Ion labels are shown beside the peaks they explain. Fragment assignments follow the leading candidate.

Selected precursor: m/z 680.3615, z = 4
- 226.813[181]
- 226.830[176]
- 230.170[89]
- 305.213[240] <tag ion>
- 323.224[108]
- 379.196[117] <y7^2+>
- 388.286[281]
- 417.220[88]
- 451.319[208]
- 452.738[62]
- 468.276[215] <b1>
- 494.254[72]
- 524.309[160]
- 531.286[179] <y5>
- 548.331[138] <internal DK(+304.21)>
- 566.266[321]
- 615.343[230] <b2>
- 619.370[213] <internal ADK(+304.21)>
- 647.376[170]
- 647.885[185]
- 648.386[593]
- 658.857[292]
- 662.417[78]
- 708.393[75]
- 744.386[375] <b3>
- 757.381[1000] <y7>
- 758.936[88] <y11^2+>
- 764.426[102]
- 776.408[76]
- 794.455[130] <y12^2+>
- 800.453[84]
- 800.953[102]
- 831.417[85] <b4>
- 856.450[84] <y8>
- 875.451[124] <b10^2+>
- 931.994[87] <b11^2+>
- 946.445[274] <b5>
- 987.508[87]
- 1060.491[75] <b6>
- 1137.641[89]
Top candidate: (+304.21)-YFQ(+0.98)SDNAADK(+304.21)LVPEGIEGR
Probability: 0.99
Modifications: a TMTpro tag on the N-terminus, deamidation on Q3 and a TMTpro tag on K10; Elemental formula: C108[13C]14H190N26[15N]4O39; Backbone bonds with an ion: 12 of 18

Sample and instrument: Enzyme used for proteolysis: trypsin. Run on Orbitrap Fusion Lumos.